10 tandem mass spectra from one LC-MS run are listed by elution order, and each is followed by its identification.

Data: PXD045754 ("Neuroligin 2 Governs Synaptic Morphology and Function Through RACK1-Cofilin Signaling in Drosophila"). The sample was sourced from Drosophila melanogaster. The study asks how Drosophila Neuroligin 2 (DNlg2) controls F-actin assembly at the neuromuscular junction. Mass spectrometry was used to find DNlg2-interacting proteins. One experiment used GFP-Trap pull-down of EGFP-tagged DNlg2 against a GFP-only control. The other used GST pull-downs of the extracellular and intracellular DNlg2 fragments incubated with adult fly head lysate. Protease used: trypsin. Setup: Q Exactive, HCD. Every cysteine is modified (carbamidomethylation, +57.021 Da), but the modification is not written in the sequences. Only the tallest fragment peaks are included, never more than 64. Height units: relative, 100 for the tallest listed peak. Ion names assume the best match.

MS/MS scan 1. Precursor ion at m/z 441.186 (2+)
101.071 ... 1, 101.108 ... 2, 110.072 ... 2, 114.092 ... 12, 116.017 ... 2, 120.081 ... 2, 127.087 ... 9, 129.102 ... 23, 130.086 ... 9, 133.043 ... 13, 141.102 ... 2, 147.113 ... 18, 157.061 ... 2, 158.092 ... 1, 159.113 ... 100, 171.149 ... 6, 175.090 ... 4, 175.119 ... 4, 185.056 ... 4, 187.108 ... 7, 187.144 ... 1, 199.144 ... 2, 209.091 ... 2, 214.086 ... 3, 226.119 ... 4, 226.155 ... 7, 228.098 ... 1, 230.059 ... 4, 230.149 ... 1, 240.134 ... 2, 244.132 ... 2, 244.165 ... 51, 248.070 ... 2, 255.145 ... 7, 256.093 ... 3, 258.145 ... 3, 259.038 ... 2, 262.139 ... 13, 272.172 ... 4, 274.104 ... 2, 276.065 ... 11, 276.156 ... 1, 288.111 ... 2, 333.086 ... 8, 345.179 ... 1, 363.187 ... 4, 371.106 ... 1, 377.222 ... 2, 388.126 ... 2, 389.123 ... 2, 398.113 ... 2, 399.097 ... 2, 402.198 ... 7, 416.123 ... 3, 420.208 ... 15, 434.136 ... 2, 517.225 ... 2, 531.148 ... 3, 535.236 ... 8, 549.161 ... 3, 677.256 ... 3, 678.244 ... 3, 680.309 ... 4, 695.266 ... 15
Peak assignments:
a2 159.113
y1-18 129.102
y1 147.113
y4 420.208
y6 695.266
Imm-C(cam) 133.043
y2 262.139
CD internal 276.065
y1-17 130.086
y5 535.236
CDG internal 333.086
y4-18 402.198
b2 187.108
y3 363.187
y6-17 678.244
y6-18 677.256
DGT-18 internal 256.093
CDGT internal 434.136
y2-18 244.132
y5-18 517.225
CD-28 internal 248.070
DGT internal 274.104
Imm-K 101.108
y3-18 345.179
Plausible peptides:
- SVCDGTDK (very high, 99%)
Calculated monoisotopic mass: 880.3596 Da; Bond coverage: 6 of 7; Source protein: Chaperonin containing TCP1 subunit 6 (CCT6, Q9VXQ5)

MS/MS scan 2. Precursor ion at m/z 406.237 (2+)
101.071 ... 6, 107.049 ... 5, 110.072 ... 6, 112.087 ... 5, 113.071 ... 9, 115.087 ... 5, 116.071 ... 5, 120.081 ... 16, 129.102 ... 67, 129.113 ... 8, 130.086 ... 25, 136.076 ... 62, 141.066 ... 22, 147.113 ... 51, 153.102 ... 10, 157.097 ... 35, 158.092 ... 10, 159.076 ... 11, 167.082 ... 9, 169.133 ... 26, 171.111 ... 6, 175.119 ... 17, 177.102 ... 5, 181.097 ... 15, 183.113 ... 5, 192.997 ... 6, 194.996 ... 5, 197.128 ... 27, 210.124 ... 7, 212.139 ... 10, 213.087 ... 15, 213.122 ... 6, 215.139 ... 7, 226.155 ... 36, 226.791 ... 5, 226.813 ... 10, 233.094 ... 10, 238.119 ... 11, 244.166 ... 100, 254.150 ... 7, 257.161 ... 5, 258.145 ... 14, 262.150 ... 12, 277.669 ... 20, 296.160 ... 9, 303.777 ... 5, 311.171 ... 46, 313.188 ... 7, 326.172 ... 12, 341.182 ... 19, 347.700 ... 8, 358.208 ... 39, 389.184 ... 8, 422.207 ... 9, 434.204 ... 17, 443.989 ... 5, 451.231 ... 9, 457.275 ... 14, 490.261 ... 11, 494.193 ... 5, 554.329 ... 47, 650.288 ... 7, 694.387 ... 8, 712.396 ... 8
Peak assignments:
y2 244.166
a2 129.102
y1 147.113
y5 554.329
PVN internal 311.171
y3 358.208
y2-18 226.155
b2 157.097
PV internal 197.128
PV-28 internal 169.133
y1-17 130.086
GT-18 internal 141.066
y5^2 277.669
y3-17 341.182
y4 457.275
b3 258.145
GT internal 159.076
y7-18 694.387
y7-18^2 347.700
y7 712.396
Plausible peptides:
- VGTPVNPK (very high, 99%)
Calculated monoisotopic mass: 810.4600 Da; Bond coverage: 7 of 7

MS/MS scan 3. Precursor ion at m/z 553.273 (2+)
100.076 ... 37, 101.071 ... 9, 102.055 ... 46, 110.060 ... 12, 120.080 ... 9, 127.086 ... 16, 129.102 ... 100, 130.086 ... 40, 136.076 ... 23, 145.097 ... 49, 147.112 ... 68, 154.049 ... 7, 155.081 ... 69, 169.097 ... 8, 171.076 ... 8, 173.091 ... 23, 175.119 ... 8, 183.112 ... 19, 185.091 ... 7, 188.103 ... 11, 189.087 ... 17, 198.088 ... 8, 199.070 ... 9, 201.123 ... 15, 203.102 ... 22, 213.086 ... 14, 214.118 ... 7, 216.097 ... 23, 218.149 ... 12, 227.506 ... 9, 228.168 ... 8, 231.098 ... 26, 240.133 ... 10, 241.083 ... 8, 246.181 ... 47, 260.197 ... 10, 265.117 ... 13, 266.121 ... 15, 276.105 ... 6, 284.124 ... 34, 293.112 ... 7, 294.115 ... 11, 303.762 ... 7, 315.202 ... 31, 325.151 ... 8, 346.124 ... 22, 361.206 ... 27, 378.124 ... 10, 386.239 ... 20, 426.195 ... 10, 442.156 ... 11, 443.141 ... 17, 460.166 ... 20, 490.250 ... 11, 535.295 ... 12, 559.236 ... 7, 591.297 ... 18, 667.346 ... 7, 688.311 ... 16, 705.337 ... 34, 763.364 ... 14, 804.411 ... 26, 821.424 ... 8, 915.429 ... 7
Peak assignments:
y1-18 129.102
b2-18 155.081
y1 147.112
a2 145.097
y2 246.181
Imm-E 102.055
y1-17 130.086
y6 705.337
b3-18 284.124
y3 361.206
y7 804.411
b2 173.091
TED internal 346.124
NTED internal 460.166
y5 591.297
y6-17 688.311
y4 490.250
y2-18 228.168
y8-18 915.429
Plausible peptides:
- ATEVNTEDVK (very high, 99%)
Calculated monoisotopic mass: 1104.5299 Da; Bond coverage: 8 of 9; Source protein: RuvB-like helicase 2 (rept, Q9V3K3)

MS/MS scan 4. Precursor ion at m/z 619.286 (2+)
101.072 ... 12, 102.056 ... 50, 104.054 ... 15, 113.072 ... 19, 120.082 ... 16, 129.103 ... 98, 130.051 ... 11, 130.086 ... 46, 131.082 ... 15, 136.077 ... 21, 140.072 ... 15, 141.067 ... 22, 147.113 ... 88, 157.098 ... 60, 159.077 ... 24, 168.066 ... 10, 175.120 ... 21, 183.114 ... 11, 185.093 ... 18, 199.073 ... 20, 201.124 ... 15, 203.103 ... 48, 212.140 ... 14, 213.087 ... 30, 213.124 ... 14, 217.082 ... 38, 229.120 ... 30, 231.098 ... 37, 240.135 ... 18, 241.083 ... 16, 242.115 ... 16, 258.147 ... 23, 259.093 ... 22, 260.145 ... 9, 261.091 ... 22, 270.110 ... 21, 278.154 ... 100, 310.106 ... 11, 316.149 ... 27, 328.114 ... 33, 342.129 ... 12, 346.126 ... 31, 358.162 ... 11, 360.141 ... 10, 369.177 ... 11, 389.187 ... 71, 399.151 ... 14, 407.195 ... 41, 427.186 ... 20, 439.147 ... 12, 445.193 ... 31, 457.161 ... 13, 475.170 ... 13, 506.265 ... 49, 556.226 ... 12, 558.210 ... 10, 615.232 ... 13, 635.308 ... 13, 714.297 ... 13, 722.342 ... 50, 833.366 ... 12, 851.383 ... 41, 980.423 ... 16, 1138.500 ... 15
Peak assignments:
y2 278.154
a2 129.103
y1 147.113
y3-18 389.187
b2 157.098
y6 722.342
Imm-E 102.056
y4 506.265
TE-28 internal 203.103
y1-17 130.086
y3 407.195
y7 851.383
ES internal 217.082
TE internal 231.098
EES-18 internal 328.114
EES internal 346.126
ESEV internal 445.193
TE-18 internal 213.087
EV internal 229.120
SEV internal 316.149
GT internal 159.077
b3 258.147
EM internal 261.091
EE internal 259.093
GT-18 internal 141.067
ES-18 internal 199.073
b3-18 240.135
EE-18 internal 241.083
y8 980.423
EV-28 internal 201.124
GT-28 internal 131.082
Imm-M 104.054
y10 1138.500
y5 635.308
b7-18 714.297
EESE internal 475.170
TEE-18 internal 342.129
y7-18 833.366
b4-18 369.177
EVE internal 358.162
TEE internal 360.141
y2-18 260.145
Plausible peptides:
- VGTEESEVEMK (very high, 99%)
Calculated monoisotopic mass: 1236.5544 Da; Bond coverage: 10 of 10; Source protein: Fiery mountain, isoform D (fmt, M9PEH8)

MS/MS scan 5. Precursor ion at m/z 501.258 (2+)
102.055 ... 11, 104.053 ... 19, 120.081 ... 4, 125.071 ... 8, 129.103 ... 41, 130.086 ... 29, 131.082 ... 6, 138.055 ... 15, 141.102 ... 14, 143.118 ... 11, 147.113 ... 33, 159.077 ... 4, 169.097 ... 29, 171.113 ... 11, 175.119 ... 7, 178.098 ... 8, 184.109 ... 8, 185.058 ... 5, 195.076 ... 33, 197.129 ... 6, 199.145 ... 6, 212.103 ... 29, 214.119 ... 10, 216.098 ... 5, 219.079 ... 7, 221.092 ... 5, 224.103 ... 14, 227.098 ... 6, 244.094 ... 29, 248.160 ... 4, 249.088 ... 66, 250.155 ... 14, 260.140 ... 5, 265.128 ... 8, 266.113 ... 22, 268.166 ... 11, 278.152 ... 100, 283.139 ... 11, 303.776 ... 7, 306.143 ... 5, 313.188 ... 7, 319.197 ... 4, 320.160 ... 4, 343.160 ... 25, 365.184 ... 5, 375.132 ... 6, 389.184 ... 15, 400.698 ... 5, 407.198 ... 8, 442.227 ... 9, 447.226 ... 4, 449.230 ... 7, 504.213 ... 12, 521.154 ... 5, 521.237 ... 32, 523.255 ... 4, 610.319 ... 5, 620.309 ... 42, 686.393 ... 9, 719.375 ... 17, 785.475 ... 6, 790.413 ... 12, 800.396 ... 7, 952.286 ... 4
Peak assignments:
y2 278.152
y5 620.309
y1-18 129.103
y1 147.113
b2-17 195.076
y4 521.237
NE internal 244.094
PA internal 169.097
y1-17 130.086
b2 212.103
VNE internal 343.160
b3-17 266.113
Imm-M 104.053
y6 719.375
y3-18 389.184
PA-28 internal 141.102
y7 790.413
y4-17 504.213
Imm-E 102.055
AV-28 internal 143.118
PAV internal 268.166
AV internal 171.113
b3 283.139
VN internal 214.119
VVNE internal 442.227
y3 407.198
b3-18 265.128
a2 184.109
VVN internal 313.188
NEM internal 375.132
VV internal 199.145
NE-28 internal 216.098
b4-17 365.184
PAVVNE internal 610.319
Plausible peptides:
- NPAVVNEMK (very high, 99%)
Calculated monoisotopic mass: 1000.5012 Da; Bond coverage: 7 of 8; Source protein: Maltase A1 (Mal-A1, P07190)

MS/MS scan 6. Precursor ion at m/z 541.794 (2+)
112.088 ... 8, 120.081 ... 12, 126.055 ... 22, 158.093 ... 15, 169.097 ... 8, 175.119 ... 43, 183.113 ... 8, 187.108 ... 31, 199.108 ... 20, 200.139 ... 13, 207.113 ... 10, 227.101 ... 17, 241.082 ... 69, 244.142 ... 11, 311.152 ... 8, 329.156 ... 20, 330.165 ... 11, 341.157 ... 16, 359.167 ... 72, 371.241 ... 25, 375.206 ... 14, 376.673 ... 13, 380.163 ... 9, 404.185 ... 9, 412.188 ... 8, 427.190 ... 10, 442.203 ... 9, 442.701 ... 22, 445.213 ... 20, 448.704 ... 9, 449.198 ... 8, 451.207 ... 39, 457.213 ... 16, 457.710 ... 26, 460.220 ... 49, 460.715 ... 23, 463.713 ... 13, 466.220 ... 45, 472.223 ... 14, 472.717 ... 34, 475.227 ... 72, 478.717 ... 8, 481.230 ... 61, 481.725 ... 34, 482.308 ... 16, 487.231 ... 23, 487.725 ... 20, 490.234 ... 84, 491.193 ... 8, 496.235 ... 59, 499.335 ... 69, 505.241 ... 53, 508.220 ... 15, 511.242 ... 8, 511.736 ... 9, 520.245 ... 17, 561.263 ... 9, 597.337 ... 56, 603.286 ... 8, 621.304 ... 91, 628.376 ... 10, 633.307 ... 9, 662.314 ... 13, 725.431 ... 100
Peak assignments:
y6 725.431
y4 499.335
b2-18 241.082
y4-17 482.308
a3 330.165
y5 628.376
Imm-R-17 112.088
Plausible peptides:
- [Acetyl]-TDVPEPVRK (high, 90%)
Calculated monoisotopic mass: 1081.5768 Da; Bond coverage: 3 of 8

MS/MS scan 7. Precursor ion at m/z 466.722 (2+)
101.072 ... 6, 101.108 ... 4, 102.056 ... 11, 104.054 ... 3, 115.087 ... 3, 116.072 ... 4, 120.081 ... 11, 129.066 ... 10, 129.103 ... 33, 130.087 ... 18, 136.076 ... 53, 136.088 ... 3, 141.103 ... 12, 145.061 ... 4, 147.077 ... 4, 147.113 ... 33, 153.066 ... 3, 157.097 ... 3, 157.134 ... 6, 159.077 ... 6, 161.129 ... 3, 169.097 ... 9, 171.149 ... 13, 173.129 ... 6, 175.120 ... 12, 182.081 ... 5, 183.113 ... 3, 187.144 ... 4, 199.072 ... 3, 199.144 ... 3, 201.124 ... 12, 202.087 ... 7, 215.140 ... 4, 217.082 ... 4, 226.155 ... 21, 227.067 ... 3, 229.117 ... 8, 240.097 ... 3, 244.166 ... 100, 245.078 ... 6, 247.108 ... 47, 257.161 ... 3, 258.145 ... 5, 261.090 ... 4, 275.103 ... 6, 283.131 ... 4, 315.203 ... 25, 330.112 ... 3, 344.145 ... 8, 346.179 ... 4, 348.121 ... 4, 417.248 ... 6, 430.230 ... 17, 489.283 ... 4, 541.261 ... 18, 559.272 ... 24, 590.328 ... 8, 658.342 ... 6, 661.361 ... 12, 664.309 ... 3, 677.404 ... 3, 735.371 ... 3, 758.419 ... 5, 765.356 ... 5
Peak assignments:
y2 244.166
Imm-Y 136.076
a2 247.108
y1-18 129.103
y1 147.113
y3 315.203
y5 559.272
y2-18 226.155
y5-18 541.261
y1-17 130.087
y4 430.230
AP-28 internal 141.103
VE-28 internal 201.124
Imm-E 102.056
AP internal 169.097
VE internal 229.117
VED internal 344.145
Imm-Q 101.072
b2 275.103
ED internal 245.078
y6 658.342
a3 346.179
ED-28 internal 217.082
Imm-K 101.108
ED-18 internal 227.067
Plausible peptides:
- [Gln->pyro-Glu]-QYVEDAPK (very high, 99%)
Calculated monoisotopic mass: 931.4287 Da; Bond coverage: 6 of 7

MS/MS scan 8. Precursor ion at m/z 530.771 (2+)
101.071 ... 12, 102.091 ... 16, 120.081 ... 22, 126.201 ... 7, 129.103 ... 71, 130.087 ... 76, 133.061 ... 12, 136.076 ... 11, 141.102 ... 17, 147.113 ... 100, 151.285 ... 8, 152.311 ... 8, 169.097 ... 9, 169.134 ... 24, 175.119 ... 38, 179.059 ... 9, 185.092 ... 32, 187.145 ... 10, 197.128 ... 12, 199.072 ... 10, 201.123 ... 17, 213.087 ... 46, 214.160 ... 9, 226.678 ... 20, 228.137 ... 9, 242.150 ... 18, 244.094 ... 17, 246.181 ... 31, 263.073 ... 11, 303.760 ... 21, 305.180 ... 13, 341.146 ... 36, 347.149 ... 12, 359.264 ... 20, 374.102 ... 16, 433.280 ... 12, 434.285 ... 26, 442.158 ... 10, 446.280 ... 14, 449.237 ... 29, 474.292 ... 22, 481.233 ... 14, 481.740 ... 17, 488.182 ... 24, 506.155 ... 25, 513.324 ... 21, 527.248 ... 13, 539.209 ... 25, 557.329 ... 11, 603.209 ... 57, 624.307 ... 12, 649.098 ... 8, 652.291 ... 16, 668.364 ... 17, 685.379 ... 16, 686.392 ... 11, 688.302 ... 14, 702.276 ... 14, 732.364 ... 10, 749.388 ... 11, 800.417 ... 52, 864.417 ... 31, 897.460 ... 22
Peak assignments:
y1 147.113
y1-17 130.087
y1-18 129.103
PDQM[Oxidation]D internal 603.209
y7-64 800.417
PDQ internal 341.146
y7 864.417
y2 246.181
y8-64^2 449.237
DQM[Oxidation]D internal 506.155
a2 169.134
PDQM[Oxidation] internal 488.182
y4 474.292
y3 359.264
y8^2 M+1 481.740
y8^2 481.233
b6 702.276
b2 197.128
Imm-Q 101.071
y5-64 557.329
y6 749.388
y6-17 732.364
Plausible peptides:
- VPDQM[Oxidation]DIVK (very high, 99%)
Calculated monoisotopic mass: 1059.5270 Da; Bond coverage: 7 of 8; Source protein: Small ribosomal subunit protein eS19A (RpS19a, P39018)

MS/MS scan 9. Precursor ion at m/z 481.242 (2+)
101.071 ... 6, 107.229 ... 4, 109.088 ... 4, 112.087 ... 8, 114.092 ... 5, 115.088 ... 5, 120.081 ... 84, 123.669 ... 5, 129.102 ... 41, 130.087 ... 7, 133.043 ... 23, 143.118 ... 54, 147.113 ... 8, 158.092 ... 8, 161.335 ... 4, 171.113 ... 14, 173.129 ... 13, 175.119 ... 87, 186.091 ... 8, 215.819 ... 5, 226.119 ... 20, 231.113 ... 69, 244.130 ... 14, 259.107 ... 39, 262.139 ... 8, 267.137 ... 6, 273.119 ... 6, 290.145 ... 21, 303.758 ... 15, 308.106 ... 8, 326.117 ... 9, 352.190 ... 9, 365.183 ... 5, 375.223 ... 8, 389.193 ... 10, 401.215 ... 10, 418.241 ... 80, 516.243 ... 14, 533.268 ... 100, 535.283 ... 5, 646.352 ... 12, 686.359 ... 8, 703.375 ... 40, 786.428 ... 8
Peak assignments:
y4 533.268
y1 175.119
Imm-F 120.081
y3 418.241
a2 231.113
GL-28 internal 143.118
y6 703.375
b2 259.107
y2 290.145
y4-17 516.243
GL internal 171.113
DK internal 244.130
y5 646.352
y3-17 401.215
y6^2 352.190
y1-17 158.092
Imm-R-17 112.087
y4^2 267.137
y2-17 273.119
Imm-Q 101.071
Plausible peptides:
- [Gln->pyro-Glu]-QFGLDKDR (very high, 99%)
Calculated monoisotopic mass: 960.4665 Da; Bond coverage: 6 of 7; Source protein: Larval serum protein 1 gamma chain (Lsp1gamma, P11997)

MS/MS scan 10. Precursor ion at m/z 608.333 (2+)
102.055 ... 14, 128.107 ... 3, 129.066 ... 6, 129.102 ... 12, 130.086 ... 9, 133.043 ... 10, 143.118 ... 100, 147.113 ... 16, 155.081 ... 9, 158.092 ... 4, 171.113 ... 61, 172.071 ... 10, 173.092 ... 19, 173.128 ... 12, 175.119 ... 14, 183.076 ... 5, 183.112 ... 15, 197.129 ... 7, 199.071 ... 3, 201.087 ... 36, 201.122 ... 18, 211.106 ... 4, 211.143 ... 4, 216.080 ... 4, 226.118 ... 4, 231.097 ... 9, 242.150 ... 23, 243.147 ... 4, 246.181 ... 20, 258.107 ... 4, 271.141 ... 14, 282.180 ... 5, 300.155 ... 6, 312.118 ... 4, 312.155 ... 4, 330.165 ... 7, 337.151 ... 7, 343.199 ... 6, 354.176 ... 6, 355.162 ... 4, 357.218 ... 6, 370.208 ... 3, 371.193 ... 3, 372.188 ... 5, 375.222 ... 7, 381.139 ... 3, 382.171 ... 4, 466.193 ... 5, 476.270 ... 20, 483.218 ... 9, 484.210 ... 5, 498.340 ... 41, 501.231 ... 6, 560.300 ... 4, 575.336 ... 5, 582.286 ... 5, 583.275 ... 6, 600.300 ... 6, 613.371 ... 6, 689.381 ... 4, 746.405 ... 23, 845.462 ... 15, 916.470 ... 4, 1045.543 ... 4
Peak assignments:
a2 143.118
b2 171.113
AE internal 201.087
b3 242.150
y7 746.405
y4 476.270
y2 246.181
AE-28 internal 173.092
VT internal 201.122
y1 147.113
y8 845.462
VT-18 internal 183.112
Imm-E 102.055
VGN internal 271.141
y1-18 129.102
VT-28 internal 173.128
GN internal 172.071
y1-17 130.086
TE internal 231.097
VTE internal 330.165
y3 375.222
y3-18 357.218
a4 343.199
AEV internal 300.155
AE-18 internal 183.076
y5 575.336
GNVT internal 372.188
y6 689.381
VTE-18 internal 312.155
y10 1045.543
b4 371.193
VGNV internal 370.208
Plausible peptides:
- GIAEVGNVTEVK (very high, 99%)
Calculated monoisotopic mass: 1214.6507 Da; Bond coverage: 10 of 11; Source protein: Glycogen phosphorylase (Glyp, Q9XTL9)